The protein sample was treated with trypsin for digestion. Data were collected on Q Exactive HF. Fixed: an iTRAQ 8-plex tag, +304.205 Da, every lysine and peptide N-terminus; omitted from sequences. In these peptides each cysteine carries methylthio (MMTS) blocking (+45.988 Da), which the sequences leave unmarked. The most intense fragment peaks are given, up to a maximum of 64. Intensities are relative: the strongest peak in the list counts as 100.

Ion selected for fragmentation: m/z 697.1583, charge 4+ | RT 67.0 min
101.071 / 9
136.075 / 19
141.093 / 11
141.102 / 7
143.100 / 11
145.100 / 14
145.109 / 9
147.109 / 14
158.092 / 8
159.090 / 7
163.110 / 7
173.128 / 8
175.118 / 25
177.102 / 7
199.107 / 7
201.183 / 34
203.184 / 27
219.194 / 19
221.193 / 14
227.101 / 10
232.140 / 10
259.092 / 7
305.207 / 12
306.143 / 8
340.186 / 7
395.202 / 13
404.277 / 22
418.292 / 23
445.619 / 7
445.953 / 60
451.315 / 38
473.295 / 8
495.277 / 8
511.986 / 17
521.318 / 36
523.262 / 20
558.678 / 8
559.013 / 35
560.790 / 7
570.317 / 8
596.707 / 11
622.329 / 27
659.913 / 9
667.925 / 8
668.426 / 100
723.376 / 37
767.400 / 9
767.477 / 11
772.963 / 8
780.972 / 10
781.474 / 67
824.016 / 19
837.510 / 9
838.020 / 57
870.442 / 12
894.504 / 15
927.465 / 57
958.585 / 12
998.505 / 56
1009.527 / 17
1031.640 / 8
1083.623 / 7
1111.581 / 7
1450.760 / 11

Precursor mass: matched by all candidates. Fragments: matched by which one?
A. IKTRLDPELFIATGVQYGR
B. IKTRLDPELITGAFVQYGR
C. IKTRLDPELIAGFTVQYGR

Candidate C. b and y ions that find a matching peak: 15 for A, 16 for B and 20 for C.

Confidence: 99%
Peak annotations:
mz,ion
668.426,b6++
781.474,b8++
445.953,b6+++
927.465,y8+
838.020,b9++
998.505,y9+
723.376,y6+
521.318,b8+++
559.013,b9+++
622.329,y5+
175.118,y1+
418.292,b1+
523.262,y4+
136.075,immonium Y
395.202,y3+
870.442,y7+
958.585,b12++
596.707,b10+++
1450.760,y13+
232.140,y2+
227.101,int PE
101.071,immonium Q
659.913,b6-NH3++
158.092,y1-NH3+
306.143,int GFT
772.963,b8-NH3++
340.186,int PEL
199.107,int PE-CO
1111.581,y10+